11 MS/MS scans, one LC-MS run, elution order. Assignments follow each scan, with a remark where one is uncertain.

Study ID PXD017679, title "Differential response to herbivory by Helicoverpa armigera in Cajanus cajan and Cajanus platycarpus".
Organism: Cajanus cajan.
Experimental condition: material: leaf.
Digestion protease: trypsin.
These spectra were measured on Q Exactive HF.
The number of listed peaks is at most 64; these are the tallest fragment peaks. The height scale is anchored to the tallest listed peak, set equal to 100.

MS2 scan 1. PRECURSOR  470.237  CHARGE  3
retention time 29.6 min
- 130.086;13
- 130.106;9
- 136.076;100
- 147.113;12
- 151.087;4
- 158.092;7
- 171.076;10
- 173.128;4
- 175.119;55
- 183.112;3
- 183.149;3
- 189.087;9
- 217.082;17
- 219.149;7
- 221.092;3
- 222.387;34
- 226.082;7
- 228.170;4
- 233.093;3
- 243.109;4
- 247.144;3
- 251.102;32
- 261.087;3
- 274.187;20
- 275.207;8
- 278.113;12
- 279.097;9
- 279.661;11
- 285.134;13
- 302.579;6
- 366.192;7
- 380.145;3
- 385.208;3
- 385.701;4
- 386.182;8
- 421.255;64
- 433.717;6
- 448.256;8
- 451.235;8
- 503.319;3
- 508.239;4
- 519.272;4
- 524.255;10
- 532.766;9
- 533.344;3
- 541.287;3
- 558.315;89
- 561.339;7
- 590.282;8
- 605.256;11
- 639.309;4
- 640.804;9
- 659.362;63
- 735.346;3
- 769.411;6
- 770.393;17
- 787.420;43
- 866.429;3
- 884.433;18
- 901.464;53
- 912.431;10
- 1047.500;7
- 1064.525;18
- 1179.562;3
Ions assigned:
175.119,y1 +R
274.187,y2 +V
421.255,y3 +F
558.315,y4 +H
279.661,y4^2
659.362,y5 +T
787.420,y6 +Q
901.464,y7 +N
451.235,y7^2
1064.525,y8 +Y
532.766,y8^2
1179.562,y9 +D
590.282,y9^2
640.804,y10^2 +T
508.239,b4
158.092,y1-NH3
541.287,y4-NH3
769.411,y6-H2O
770.393,y6-NH3
385.208,y6-H2O^2
385.701,y6-NH3^2
884.433,y7-NH3
1047.500,y8-NH3
524.255,y8-NH3^2
605.256,b5-NH3
189.087,int TD-CO
217.082,int TD
219.149,int FV-CO
243.109,int NQ
247.144,int FV
251.102,int DY-CO
278.113,int YN
279.097,int DY
285.134,int HF
380.145,int TDY
386.182,int THF
136.076,imm(Y)
Assignment: KTDYNQTHFVR
How sure: 99%

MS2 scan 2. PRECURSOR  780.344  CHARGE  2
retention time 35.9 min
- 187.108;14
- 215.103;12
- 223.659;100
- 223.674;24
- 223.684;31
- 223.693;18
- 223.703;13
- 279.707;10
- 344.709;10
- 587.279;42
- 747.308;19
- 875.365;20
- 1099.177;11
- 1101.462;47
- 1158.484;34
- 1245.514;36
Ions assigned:
587.279,y5
747.308,y6 +C(cam)
875.365,y7 +Q
1101.462,y9 +PE
1158.484,y10 +G
1245.514,y11 +S
215.103,b2 +VD
187.108,a2
Assignment: VDVSGPEQC(cam)PEEGR isolated at M+1
How sure: 99%

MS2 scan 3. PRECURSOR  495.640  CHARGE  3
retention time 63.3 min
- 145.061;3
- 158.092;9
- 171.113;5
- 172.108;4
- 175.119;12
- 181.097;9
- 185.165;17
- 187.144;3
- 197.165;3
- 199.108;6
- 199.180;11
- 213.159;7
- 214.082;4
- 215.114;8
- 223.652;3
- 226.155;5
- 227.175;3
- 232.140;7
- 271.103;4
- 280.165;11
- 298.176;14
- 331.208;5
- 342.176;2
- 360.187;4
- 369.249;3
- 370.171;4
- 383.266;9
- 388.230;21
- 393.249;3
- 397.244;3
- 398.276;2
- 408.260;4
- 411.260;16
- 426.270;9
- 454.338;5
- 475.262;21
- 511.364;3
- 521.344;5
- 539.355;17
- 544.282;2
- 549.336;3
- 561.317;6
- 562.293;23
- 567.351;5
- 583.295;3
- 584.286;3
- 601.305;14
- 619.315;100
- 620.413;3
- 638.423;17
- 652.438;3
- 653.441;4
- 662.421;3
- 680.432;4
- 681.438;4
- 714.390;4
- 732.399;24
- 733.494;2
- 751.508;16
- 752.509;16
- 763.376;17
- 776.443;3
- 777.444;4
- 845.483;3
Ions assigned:
175.119,y1 +R
232.140,y2 +G
331.208,y3 +V
388.230,y4 +G
475.262,y5 +S
562.293,y6 +S
619.315,y7 +G
732.399,y8 +I
845.483,y9 +L
213.159,b2 +VI
539.355,b5 +KPT
638.423,b6 +V
751.508,b7 +L
158.092,y1-NH3
215.114,y2-NH3
544.282,y6-H2O
601.305,y7-H2O
714.390,y8-H2O
521.344,b5-H2O
620.413,b6-H2O
733.494,b7-H2O
185.165,a2
145.061,int GS
171.113,int IG
181.097,int PT-H2O
199.108,int PT
199.180,int LI-CO
226.155,int KP
227.175,int LI
280.165,int PTV-H2O
298.176,int PTV
383.266,int VLIG
411.260,int PTVL
426.270,int KPTV
752.509,b7 13C
Assignment: VIKPTVLIGSSGVGR isolated at M+2
How sure: 99%

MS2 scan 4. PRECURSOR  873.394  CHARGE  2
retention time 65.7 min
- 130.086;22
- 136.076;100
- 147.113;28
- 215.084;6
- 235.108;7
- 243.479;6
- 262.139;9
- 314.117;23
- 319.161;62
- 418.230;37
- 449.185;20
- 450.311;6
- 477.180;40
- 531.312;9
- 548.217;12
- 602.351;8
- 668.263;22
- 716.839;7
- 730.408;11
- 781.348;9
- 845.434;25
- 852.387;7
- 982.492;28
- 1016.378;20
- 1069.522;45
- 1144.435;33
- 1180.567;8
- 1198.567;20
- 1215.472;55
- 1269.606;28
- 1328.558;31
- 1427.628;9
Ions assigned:
147.113,y1 +K
262.139,y2 +D
319.161,y3 +G
418.230,y4 +V
531.312,y5 +L
602.351,y6 +A
730.408,y7 +Q
845.434,y8 +D
982.492,y9 +H
1069.522,y10 +S
1198.567,y11 +E
1269.606,y12 +A
716.839,y13^2 +Y
314.117,b3 +C(pyrocam)VA
477.180,b4 +Y
548.217,b5 +A
1016.378,b9
1144.435,b10 +Q
1215.472,b11 +A
1328.558,b12 +L
1427.628,b13 +V
130.086,y1-NH3
1180.567,y11-H2O
215.084,a2
449.185,a4
235.108,int AY
136.076,imm(Y)
Assignment: C(pyrocam)VAYAESHDQALVGDK
How sure: 70%

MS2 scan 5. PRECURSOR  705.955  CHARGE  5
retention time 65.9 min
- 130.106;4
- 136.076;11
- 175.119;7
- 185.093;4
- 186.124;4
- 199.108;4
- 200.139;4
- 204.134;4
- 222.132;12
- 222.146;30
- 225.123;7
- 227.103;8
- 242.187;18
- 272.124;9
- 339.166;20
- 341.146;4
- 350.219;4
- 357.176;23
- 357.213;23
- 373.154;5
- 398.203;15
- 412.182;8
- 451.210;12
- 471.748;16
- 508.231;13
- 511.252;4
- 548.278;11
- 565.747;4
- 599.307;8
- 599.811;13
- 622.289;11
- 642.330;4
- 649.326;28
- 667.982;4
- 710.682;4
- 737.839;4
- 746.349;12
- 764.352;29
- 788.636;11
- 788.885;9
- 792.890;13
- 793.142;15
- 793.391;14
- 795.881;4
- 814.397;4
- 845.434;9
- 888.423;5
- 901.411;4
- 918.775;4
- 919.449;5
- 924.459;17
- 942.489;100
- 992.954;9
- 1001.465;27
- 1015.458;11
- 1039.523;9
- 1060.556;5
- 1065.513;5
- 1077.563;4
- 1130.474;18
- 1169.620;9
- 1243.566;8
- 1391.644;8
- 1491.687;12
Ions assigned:
175.119,y1 +R
548.278,y5
649.326,y6 +T
764.352,y7 +D
901.411,y8 +H
451.210,y8^2
1015.458,y9 +N
508.231,y9^2
1130.474,y10 +D
565.747,y10^2
1243.566,y11 +I
622.289,y11^2
1491.687,y13 +TF
746.349,y13^2
795.881,y14^2 +V
888.423,y16^2 +NA
1001.465,y18^2 +PE
667.982,y18^3
1065.513,y19^2 +K
710.682,y19^3
924.459,y26^3
242.187,b2 +LK
357.213,b3 +D
737.839,y13-NH3^2
992.954,y18-NH3^2
185.093,int PS
186.124,int GK
199.108,int PE-CO
227.103,int PE
341.146,int PEN
373.154,int PSGM
398.203,int PN(deam)GK
412.182,int PENA
511.252,int PENAV
Assignment: LKDPN(deam)GKPSGMIGVKPENAVTFIDNHDTGSTQR isolated at M+1
How sure: 90%

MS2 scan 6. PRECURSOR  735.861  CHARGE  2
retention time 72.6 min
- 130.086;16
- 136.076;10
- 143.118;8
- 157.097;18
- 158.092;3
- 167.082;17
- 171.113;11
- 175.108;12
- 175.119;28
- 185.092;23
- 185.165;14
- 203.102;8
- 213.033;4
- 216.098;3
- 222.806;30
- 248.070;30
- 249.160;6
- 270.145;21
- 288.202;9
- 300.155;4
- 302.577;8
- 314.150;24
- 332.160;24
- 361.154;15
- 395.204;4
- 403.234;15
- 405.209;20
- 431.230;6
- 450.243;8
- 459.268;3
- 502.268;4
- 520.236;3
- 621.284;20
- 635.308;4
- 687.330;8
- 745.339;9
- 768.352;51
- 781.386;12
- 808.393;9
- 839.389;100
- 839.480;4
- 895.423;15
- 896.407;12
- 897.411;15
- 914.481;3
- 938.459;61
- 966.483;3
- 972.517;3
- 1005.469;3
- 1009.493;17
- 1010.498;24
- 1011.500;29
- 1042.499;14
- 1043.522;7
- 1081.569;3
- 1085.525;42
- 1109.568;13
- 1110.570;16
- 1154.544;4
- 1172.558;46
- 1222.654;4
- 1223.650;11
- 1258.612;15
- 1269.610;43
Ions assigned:
175.119,y1 +R
450.243,y4 +AGF
781.386,y7 +TTE
896.407,y8 +D
1009.493,y9 +L
248.070,b2 +SC(cam)
361.154,b3 +L
158.092,y1-NH3
332.160,y6-NH3^2
897.411,y8 13C
1010.498,y9 13C
1011.500,y9 13C2
Assignment: SC(cam)LVLDTTEAGFR isolated at M+2
How sure: 85%

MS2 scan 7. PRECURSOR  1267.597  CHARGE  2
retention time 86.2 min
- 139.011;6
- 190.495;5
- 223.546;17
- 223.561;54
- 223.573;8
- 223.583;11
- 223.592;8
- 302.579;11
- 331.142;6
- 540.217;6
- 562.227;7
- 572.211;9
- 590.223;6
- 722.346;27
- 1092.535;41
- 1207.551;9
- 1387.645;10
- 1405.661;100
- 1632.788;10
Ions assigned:
722.346,y8
1092.535,y12
1207.551,y13 +N(deam)
1405.661,y15 +PT
1632.788,y17 +NI
590.223,b6
1387.645,y15-H2O
572.211,b6-H2O
562.227,a6
331.142,int C(cam)GI
Assignment: GSDC(cam)GIVNVNIPTN(deam)GAEIGGAFGGEK
How sure: 60%

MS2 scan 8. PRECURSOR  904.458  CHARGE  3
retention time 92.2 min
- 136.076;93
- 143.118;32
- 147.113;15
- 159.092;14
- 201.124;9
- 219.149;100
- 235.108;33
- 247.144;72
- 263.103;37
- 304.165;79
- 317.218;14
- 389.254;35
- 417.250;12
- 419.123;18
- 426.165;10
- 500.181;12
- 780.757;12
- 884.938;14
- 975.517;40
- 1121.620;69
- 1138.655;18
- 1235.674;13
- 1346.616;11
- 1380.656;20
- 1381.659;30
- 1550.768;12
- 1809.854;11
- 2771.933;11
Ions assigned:
147.113,y1 +K
317.218,y3 +AV
1121.620,y10
1235.674,y11 +N
247.144,b2 +FV
304.165,b3 +G
417.250,b4 +I
219.149,a2
389.254,a4
136.076,imm(Y)
159.092,imm(W)
Assignment: FVGIVNGMDVQEWNPSTDKYIAVK isolated at M+1
How sure: 90%

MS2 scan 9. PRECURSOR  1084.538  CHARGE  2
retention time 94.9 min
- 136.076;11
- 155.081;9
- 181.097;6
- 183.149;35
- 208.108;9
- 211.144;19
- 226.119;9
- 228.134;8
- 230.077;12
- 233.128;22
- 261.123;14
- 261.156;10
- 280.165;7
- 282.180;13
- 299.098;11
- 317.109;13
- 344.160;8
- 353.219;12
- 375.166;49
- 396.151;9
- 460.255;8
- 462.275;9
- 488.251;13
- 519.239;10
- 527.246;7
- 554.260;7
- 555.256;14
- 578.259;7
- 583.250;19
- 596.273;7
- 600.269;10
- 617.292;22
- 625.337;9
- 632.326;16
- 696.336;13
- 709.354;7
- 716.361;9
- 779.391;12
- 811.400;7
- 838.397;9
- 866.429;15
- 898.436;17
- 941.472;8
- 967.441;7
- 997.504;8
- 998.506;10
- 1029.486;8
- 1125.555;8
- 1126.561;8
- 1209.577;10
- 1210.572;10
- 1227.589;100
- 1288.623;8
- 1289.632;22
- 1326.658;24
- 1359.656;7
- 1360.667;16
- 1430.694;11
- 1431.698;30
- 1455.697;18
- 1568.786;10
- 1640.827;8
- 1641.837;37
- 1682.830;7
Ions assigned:
462.275,y4
625.337,y5 +Y
811.400,y7 +GE
898.436,y8 +S
997.504,y9 +V
1125.555,y10 +Q
1288.623,y11 +Y
1359.656,y12 +A
1430.694,y13 +A
1640.827,y15 +PI
230.077,b2 +DN
317.109,b3 +S
527.246,b5 +PL
299.098,b3-H2O
396.151,b4-H2O
136.076,imm(Y)
998.506,y9 13C
1126.561,y10 13C
1289.632,y11 13C
1360.667,y12 13C
1431.698,y13 13C
1641.837,y15 13C
Assignment: DNSPLPIAAYQVSGEYAMIK isolated at M+1
How sure: 98%
Probable second peptide in the scan: GPAPYNLEVPTYTFLDENK, charge 2, m/z 1084.53; its peaks: b2 155.081, b3 226.119, y2 261.156, y7 866.429, b9 941.472, y8 1029.486, y10 1227.589, y11 1326.658, y12 1455.697, y13 1568.786, y14 1682.830

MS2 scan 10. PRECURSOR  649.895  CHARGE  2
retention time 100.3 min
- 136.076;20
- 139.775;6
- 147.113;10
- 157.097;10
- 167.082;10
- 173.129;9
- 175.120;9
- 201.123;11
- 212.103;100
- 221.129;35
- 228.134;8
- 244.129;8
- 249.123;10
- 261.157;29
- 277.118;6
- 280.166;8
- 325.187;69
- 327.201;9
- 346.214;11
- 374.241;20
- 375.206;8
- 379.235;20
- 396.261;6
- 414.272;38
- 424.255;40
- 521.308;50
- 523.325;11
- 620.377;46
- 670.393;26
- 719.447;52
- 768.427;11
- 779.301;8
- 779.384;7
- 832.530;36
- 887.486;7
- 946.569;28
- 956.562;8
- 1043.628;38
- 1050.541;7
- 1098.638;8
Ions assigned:
147.113,y1 +K
261.157,y2 +N
374.241,y3 +L
521.308,y4 +F
620.377,y5 +V
719.447,y6 +V
832.530,y7 +I
946.569,y8 +N
1043.628,y9 +P
157.097,b2 +VG
244.129,y2-NH3
325.187,int PNI
327.201,int NIV
346.214,int VVF
375.206,int FLN
424.255,int VPNI
523.325,int PNIVV
670.393,int PNIVVF
Assignment: VGVPNIVVFLNK
How sure: 99%

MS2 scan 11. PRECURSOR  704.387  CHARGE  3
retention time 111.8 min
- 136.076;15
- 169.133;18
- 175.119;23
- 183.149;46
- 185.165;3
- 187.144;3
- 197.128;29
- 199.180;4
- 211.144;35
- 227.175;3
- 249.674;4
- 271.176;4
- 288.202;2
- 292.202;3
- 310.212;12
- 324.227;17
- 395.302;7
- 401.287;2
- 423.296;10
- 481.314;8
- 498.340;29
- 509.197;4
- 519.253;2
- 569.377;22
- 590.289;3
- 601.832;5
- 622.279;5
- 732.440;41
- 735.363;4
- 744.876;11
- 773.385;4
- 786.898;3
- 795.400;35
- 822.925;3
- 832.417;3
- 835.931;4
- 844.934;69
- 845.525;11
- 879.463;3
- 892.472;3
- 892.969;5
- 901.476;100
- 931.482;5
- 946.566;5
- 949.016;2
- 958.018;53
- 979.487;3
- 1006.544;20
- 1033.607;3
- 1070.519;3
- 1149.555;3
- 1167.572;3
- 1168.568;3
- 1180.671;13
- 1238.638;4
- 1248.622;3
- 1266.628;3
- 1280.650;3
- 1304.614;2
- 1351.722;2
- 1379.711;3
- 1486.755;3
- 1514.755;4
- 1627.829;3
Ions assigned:
175.119,y1 +R
288.202,y2 +I
401.287,y3 +L
498.340,y4 +P
249.674,y4^2
569.377,y5 +A
732.440,y6 +Y
845.525,y7 +L
946.566,y8 +T
1033.607,y9 +S
1180.671,y10 +F
744.876,y13^2 +GND(na)
795.400,y14^2 +T
844.934,y15^2 +V
901.476,y16^2 +I
958.018,y17^2 +I
1006.544,y18^2 +P
197.128,b2 +VP
310.212,b3 +I
423.296,b4 +I
931.482,b9
1266.628,b12 +FST
1379.711,b13 +L
271.176,y2-NH3
481.314,y4-NH3
835.931,y15-H2O^2
892.472,y16-H2O^2
892.969,y16-NH3^2
949.016,y17-H2O^2
292.202,b3-H2O
1248.622,b12-H2O
169.133,a2
395.302,a4
1238.638,a12
1351.722,a13
183.149,int PI-CO
199.180,int II-CO
211.144,int PI
227.175,int II
324.227,int PII
136.076,imm(Y)
Assignment: VPIIVTGNDFSTLYAPLIR plus a sodium ion in place of a proton (+21.982 Da), site not determined
How sure: 90%